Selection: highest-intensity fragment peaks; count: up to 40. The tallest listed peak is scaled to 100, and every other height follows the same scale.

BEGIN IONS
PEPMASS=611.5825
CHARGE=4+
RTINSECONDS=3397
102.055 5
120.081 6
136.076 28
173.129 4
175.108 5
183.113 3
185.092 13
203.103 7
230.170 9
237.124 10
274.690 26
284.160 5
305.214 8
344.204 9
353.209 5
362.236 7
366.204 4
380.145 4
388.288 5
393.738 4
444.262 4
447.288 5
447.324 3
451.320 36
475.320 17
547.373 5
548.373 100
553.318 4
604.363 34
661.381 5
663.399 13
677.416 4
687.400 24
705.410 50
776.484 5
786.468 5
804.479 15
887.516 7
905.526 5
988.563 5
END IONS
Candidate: [+304.2071]-AASQSAEEFLASENRPK[+304.2071] (fairly confident)
Modifications: a TMTpro tag on the N-terminus and a TMTpro tag on K17
Precursor error: +0.4 ppm
Matched intensity: 37%
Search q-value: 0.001
Ion assignments: 548.373 y2, 451.320 y1, 274.690 y2++, 305.214 tag ion, 120.081 immonium F, 447.288 b2, 102.055 immonium E, 553.318 y7++
Probable co-eluting peptide: [+304.2071]-GIETVTTYDPK[+304.2071] (3+, m/z 611.35): 475.320 b2, 604.363 b3, 663.399 y3, 705.410 b4, 804.479 b5, 905.526 b6

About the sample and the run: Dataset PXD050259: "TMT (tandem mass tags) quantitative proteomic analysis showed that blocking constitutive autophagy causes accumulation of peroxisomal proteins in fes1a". Sample organism: Arabidopsis thaliana. The proteins had been digested by trypsin. The measurements used Q Exactive HF as the mass spectrometer and HCD for fragmentation.